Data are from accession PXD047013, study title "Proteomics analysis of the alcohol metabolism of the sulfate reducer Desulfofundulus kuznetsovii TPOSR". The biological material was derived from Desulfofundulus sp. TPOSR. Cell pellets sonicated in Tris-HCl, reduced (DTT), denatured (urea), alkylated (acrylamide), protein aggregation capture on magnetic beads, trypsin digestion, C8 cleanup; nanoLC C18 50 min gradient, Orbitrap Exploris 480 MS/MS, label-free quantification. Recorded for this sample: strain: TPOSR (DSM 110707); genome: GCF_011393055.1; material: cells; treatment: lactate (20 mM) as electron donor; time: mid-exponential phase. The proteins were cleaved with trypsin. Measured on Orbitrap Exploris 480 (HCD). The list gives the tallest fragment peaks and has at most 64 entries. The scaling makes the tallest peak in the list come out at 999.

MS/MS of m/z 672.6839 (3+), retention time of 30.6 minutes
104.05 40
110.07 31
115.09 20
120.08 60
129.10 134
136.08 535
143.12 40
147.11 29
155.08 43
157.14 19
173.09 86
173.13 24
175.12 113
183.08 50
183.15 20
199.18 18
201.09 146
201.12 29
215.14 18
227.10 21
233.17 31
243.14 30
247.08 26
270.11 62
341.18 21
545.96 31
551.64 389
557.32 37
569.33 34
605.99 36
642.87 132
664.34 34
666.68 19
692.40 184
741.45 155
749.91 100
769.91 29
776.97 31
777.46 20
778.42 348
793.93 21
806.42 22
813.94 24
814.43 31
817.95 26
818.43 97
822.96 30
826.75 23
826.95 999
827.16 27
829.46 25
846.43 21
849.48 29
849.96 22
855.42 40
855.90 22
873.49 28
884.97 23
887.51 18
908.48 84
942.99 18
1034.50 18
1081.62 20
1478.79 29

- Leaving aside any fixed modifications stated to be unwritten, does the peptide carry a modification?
  No modifications to list.

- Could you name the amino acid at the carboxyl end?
  Residue: arginine (R).

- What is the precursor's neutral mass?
  Evaluating 3 × (m/z − 1.00728) gives 2015.030 Da.

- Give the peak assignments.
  {"826.95": "y14++", "136.08": "imm. Y", "551.64": "y14+++", "778.42": "y13++", "692.40": "y11++", "201.09": "b2+", "642.87": "y10++", "175.12": "y1+", "749.91": "y12++", "818.43": "y14-NH3++", "173.09": "a2+", "908.48": "y15++", "270.11": "internal-PGD", "120.08": "imm. F", "183.08": "b2-H2O+", "155.08": "internal-PG", "605.99": "y15+++", "569.33": "y9++", "110.07": "imm. H", "243.14": "internal-LE", "769.91": "y13-NH3++", "817.95": "y14-H2O++", "666.68": "parent-H2O+++", "215.14": "internal-LE-CO"}

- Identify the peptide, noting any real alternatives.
  EAYPGDVFNLHSRLLER [secure]